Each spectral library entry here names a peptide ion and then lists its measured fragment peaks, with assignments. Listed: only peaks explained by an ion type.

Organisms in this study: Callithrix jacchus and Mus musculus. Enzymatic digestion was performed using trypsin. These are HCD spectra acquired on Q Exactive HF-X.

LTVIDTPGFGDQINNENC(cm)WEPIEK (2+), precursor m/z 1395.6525
197.128:12.1 "b2-H2O"
201.123:5.0 "int. TV"
211.144:5.6 "int. PI"
215.139:9.8 "b2"
217.080:5.3 "int. DT"
258.144:10.8 "y2-H2O"
276.155:15.5 "y2"
296.196:46.1 "b3-H2O"
312.156:5.5 "int. IDT-H2O"
314.207:13.4 "b3"
328.186:7.3 "int. VID"
330.165:9.2 "int. IDT"
340.187:10.9 "int. EPI"
399.295:5.8 "a4"
427.289:4.5 "b4"
429.237:6.4 "int. TVID"
474.198:13.0 "int. PGFGD"
486.291:100.0 "y4"
597.326:8.9 "y5-H2O"
615.335:13.2 "y5"
625.354:6.8 "b6-H2O"
643.368:8.2 "b6"
801.414:7.7 "y6"
962.429:6.9 "y7"
1074.472:10.6 "y18^2"
1205.516:5.5 "y9"
1319.553:6.2 "y10"
1320.564:6.7 "y10 isotope"
1433.598:14.8 "y11"
1434.595:17.9 "y11 isotope"
1546.692:5.6 "y12"
1547.686:9.3 "y12 isotope"
1674.750:5.8 "y13"
2130.889:5.3 "y18-NH3"
2131.892:7.6 "y18-NH3 isotope"
Est. probability: 0.99

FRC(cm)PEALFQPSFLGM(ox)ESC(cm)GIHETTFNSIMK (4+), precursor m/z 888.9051
261.160:5.6 "int. LF"
276.133:27.2 "int. FQ"
278.153:15.5 "y2"
314.149:12.4 "int. PSF-H2O"
332.159:13.2 "int. PSF"
381.665:3.8 "b6^2"
438.207:7.6 "b7^2"
445.244:6.3 "int. PSFL"
465.190:4.9 "b3"
478.268:5.3 "y4"
511.741:3.6 "b8^2"
592.314:5.4 "y5"
691.286:14.7 "b5"
734.327:4.9 "a6"
739.372:4.4 "y6"
762.322:41.9 "b6"
801.689:4.5 "y21^3"
840.436:5.0 "y7"
847.410:21.1 "a7"
875.406:100.0 "b7"
941.471:14.6 "y8"
947.923:7.5 "y17-CH4SO^2"
979.917:20.1 "y17^2"
994.477:14.6 "a8"
1022.474:41.5 "b8"
1036.453:5.2 "y18^2"
1036.961:7.9 "y18^2 isotope"
1070.517:12.5 "y9"
1122.539:17.2 "a9"
1150.531:63.0 "b9"
1153.505:6.3 "y20^2"
1202.040:23.4 "y21^2"
1207.572:22.9 "y10"
1377.677:6.9 "y12"
1625.723:6.6 "y14"
Est. probability: 0.99

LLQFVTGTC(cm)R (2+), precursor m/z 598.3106
84.045:29.3 "Q-NH3 immonium"
86.097:78.2 "L/I immonium"
101.071:29.7 "Q immonium"
120.081:100.0 "F immonium"
175.119:39.3 "y1"
199.181:27.7 "a2"
227.175:12.8 "b2"
494.202:9.3 "y4"
595.251:20.6 "y5"
694.319:13.2 "y6"
841.382:17.6 "y7"
969.437:7.1 "y8"
Est. probability: 0.99

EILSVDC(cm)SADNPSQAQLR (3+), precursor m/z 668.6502
158.093:13.4 "y1-NH3"
175.119:50.2 "y1"
215.139:74.6 "a2"
225.124:12.1 "b2-H2O"
243.133:36.0 "b2"
288.202:19.6 "y2"
338.207:11.6 "b3-H2O"
400.223:18.5 "y7^2"
425.239:13.2 "b4-H2O"
487.296:30.8 "y4"
615.358:28.9 "y5"
702.391:31.2 "y6"
799.441:100.0 "y7"
913.486:15.0 "y8"
1028.500:12.1 "y9"
Est. probability: 0.99

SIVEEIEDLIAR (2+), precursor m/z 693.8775
102.055:11.7 "E immonium"
173.128:93.5 "a2"
175.119:18.6 "y1"
201.123:100.0 "b2"
215.139:5.5 "int. EI-CO"
229.118:30.0 "int. VE"
243.134:12.7 "int. EI"
246.156:10.8 "y2"
259.091:5.3 "int. EE"
300.191:15.4 "b3"
358.160:17.6 "int. VEE"
359.240:5.5 "y3"
429.235:5.1 "b4"
471.243:4.1 "int. IVEE"
472.324:16.0 "y4"
587.352:14.0 "y5"
716.393:28.2 "y6"
829.474:28.8 "y7"
958.523:34.9 "y8"
1069.544:6.7 "y9-H2O"
1087.563:36.7 "y9"
1186.627:25.6 "y10"
Est. probability: 0.99

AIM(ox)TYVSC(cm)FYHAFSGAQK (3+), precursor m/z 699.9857
147.113:40.5 "y1"
157.133:100.0 "a2"
185.128:47.7 "b2"
237.122:26.7 "y5-NH3^2"
258.144:18.7 "y2-NH3"
332.162:20.1 "b3"
412.153:18.8 "int. M(ox)TY"
490.259:17.2 "y5"
637.330:26.0 "y6"
702.303:34.5 "y12^2"
708.366:41.1 "y7"
751.837:19.8 "y13^2"
845.422:41.0 "y8"
1008.488:26.0 "y9"
1155.551:16.8 "y10"
1403.593:29.2 "y12"
Est. probability: 0.99